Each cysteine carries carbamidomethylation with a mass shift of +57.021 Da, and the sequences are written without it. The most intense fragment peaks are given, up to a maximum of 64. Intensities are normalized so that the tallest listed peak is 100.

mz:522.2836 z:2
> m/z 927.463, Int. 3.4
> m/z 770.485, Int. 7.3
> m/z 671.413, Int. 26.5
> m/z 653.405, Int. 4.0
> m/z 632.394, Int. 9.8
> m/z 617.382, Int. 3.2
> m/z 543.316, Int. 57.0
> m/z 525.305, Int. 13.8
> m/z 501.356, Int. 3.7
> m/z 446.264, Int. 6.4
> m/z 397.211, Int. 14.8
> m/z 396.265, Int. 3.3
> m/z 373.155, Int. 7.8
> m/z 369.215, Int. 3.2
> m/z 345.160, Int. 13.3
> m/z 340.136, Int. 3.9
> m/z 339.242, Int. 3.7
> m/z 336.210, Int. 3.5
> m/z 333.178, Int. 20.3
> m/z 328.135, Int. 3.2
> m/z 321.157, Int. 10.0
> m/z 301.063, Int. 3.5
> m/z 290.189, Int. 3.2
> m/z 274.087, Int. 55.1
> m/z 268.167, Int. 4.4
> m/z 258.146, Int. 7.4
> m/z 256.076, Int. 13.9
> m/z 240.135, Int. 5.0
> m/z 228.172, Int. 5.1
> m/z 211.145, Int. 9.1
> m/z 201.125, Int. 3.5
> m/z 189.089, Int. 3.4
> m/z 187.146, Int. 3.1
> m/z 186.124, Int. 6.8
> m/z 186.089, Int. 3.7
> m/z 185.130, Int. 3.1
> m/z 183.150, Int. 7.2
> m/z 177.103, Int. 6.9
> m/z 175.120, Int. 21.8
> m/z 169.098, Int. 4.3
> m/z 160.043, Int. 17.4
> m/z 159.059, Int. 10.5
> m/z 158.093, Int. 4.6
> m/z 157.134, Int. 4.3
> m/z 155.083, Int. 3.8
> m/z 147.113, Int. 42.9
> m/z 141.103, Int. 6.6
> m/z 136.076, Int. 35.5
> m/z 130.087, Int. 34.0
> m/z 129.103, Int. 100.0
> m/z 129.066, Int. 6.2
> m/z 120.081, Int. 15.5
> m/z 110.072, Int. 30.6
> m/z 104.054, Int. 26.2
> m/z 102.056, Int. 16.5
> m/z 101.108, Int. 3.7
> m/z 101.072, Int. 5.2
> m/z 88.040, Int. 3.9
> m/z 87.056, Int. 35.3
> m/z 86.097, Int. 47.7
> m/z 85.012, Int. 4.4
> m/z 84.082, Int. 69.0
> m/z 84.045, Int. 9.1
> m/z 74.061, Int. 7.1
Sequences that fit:
#1 [+27.9949]-MNVKPLGEK - good
PTMs: formylation on the N-terminus
Molecular formula: C45H78N12O14S
Mass error: +4.3 ppm
Cleavages seen: 7 of 8
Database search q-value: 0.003
Protein: Co-chaperonin GroES (cpn10, Q1PZK3)
Protein positions: 1-9
Organism: Kuenenia stuttgartiensis
Precursor neutral mass: 1042.553 Da
Annotated peaks: {"129.103": "y1-H2O", "84.082": "immonium K-NH3", "543.316": "y5", "274.087": "b2", "86.097": "immonium L/I", "147.113": "y1", "87.056": "immonium N", "130.087": "y1-NH3", "671.413": "y6", "104.054": "immonium M", "333.178": "y3", "160.043": "b1", "102.056": "immonium E", "397.211": "internal PLGE", "256.076": "b2-H2O", "525.305": "y5-H2O", "345.160": "a3", "211.145": "internal PL", "84.045": "immonium E-H2O", "373.155": "b3", "258.146": "y2-H2O", "770.485": "y7", "183.150": "internal PL-CO", "446.264": "y4", "228.172": "internal VK", "268.167": "internal PLG", "653.405": "y6-H2O", "101.108": "immonium K", "339.242": "internal KPL", "336.210": "y6++", "396.265": "internal KPLG"}

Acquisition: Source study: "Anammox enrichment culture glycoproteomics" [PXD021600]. The study's record names Candidatus Kuenenia stuttgartensis and Candidatus Brocadia sapporoensis. Sample conditions: material: enrichment culture biomass. Protease: trypsin. Setup: Q Exactive, HCD.